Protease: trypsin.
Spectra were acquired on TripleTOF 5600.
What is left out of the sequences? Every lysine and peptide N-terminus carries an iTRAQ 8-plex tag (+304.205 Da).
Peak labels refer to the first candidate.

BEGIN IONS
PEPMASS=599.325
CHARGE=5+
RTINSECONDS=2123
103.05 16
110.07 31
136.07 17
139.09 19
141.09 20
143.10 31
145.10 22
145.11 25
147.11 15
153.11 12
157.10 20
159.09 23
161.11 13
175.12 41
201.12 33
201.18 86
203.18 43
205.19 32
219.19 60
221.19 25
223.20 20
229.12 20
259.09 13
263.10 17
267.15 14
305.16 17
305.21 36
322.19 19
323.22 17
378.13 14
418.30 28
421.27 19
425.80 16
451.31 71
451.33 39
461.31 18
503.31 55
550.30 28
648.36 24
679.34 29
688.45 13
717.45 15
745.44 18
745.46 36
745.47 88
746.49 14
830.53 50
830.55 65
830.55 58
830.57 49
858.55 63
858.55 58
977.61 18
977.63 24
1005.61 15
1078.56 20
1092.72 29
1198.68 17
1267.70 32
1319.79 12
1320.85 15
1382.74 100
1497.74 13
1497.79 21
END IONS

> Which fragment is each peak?
175.12 → y1
322.19 → y2
550.30 → y4
679.34 → y5
1198.68 → y7
648.36 → y8(2+)
1497.79 → y10
461.31 → b1
688.45 → b4
745.46 → b5
858.55 → b6
1005.61 → b7
503.31 → b7(2+)
1267.70 → b9
1382.74 → b10
305.16 → y2-NH3
421.27 → b6-NH3(2+)
830.55 → a6

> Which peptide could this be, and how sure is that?
RGIGGIFFDDLDSPSKEEVFR
Assignment confidence: near certain